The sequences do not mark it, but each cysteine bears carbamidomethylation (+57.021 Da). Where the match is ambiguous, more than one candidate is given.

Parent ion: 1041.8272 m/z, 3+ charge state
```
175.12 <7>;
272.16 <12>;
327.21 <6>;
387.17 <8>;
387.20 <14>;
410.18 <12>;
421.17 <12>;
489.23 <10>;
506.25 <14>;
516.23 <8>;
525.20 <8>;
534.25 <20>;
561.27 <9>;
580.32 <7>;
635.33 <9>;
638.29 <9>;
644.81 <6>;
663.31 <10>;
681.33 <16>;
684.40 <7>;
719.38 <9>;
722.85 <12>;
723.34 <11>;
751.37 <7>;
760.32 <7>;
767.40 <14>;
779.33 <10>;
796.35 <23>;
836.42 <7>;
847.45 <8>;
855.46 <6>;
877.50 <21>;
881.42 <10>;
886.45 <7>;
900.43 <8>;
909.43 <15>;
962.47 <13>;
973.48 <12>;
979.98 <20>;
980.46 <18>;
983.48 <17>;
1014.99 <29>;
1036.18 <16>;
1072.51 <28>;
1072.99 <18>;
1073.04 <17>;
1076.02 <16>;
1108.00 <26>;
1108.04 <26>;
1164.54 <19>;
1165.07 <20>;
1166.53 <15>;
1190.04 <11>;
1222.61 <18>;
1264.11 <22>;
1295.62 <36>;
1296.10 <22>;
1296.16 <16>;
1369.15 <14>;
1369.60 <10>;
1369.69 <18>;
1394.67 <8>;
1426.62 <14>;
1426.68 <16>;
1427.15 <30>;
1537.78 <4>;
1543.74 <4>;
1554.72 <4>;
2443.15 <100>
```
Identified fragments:
- 175.12: y1
- 272.16: b3
- 387.17: int. AM(+15.99)PA
- 516.23: b5-H2O
- 525.20: int. DFFD
- 534.25: b5
- 644.81: y11++
- 663.31: b6-H2O
- 681.33: b6
- 722.85: y12++
- 796.35: b7
- 909.43: b8
- 962.47: b9-H2O
- 973.48: y8
- 980.46: b9
- 1014.99: y18++
- 1072.51: y19++
- 1076.02: b20++
- 1108.04: y20++
- 1166.53: b11
- 1295.62: y23++
- 1296.10: b24-NH3++
- 1369.15: y24++
- 1394.67: y25-CH4SO++
- 1426.68: y25++
- 1543.74: y13
- 2443.15: y22
Proposed peptides:
1. TGIDFFDIADAAEDVVRPAM(+15.99)PAECLLDR (prob. 0.99)
Mods: oxidation on M20
Error: -2.9 ppm
Intensity explained: 49%
Cleavages seen: 14 of 27
Stretches of unproven order: T1-I3, A12-V15, P18-M20, P21-D27

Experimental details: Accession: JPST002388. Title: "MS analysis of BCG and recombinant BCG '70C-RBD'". Experimental condition: organism: Mycobacterium bovis BCG; medium: Sauton medium; extract: SDS-PAGE gel band, in-gel trypsin digest. Digestion was done with trypsin. The instrument was TripleTOF 5600.